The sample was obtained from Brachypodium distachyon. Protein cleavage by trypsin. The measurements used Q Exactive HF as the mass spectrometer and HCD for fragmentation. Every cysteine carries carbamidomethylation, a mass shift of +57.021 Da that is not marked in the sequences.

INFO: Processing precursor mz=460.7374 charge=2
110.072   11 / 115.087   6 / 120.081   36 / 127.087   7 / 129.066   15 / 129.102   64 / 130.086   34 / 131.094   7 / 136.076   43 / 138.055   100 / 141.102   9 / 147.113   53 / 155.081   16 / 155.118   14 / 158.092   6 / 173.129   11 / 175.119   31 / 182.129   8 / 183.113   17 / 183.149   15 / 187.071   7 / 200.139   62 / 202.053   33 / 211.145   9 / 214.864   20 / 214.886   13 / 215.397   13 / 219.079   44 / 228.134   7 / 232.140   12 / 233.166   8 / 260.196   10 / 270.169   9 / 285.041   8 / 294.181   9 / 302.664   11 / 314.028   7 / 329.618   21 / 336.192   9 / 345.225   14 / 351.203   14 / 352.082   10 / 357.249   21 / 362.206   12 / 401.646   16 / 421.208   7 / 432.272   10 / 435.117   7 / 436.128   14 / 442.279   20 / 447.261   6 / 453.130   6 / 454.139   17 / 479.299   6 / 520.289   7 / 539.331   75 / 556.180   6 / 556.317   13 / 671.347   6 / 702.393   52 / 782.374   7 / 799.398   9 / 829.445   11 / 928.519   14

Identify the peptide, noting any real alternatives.
AM[+15.9949]YPPLGR (very strong, 99%)

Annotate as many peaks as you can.
175.12 -> y1+ | 232.14 -> y2+ | 345.23 -> y3+ | 442.28 -> y4+ | 539.33 -> y5+ | 270.17 -> y5++ | 702.39 -> y6+ | 219.08 -> b2+ | 158.09 -> y1-NH3+ | 155.08 -> b2-CH4SO+ | 136.08 -> imm(Y)